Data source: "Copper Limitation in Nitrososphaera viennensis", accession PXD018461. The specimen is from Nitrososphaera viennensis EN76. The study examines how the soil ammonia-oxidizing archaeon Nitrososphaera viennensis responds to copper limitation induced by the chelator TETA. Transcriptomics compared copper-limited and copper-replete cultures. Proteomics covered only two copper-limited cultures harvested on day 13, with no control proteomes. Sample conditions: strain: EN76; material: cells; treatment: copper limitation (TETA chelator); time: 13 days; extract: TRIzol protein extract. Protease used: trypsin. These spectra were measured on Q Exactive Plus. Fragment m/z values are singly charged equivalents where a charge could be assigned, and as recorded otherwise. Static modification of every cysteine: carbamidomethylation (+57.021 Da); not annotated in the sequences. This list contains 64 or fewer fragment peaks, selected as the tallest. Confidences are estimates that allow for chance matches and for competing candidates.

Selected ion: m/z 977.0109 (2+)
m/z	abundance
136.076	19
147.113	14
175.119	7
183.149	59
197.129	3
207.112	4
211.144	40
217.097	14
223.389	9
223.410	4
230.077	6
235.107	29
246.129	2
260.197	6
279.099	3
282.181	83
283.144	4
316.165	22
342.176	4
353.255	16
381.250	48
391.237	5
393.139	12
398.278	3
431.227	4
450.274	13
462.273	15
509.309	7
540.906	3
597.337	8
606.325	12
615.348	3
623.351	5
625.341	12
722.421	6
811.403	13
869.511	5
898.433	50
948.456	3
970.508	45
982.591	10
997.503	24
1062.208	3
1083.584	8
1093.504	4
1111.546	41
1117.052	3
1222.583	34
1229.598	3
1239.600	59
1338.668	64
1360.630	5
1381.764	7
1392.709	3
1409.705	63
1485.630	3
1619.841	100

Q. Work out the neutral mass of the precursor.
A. It is 1952.007 Da, since (m/z − 1.00728) × 2 gives that value.

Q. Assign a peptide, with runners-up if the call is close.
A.
1) FSVPIAVQNVSGEYAMIK (99%)

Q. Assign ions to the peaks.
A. 1619.841 (y15), 282.181 (internal PIA), 1338.668 (y12), 1409.705 (y13), 1239.600 (y11), 183.149 (internal PI-CO), 898.433 (y8), 381.250 (internal VPIA), 1111.546 (y10), 211.144 (internal PI), 1222.583 (y11-NH3), 235.107 (b2), 997.503 (y9), 316.165 (b3-H2O), 136.076 (imm. Y), 462.273 (y4), 217.097 (b2-H2O), 147.113 (y1), 811.403 (y7), 625.341 (y5), 597.337 (b6-H2O), 509.309 (internal PIAVQ), 260.197 (y2), 623.351 (internal PIAVQN), 391.237 (y3), 207.112 (a2), 431.227 (b4), 342.176 (internal VQN), 615.348 (b6), 197.129 (internal VP)

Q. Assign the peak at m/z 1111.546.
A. Ion y10 is the peak at m/z 1111.546: the last 10 residues (NVSGEYAMIK), charge 1+.

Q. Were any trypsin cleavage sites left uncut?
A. Missed sites: 0.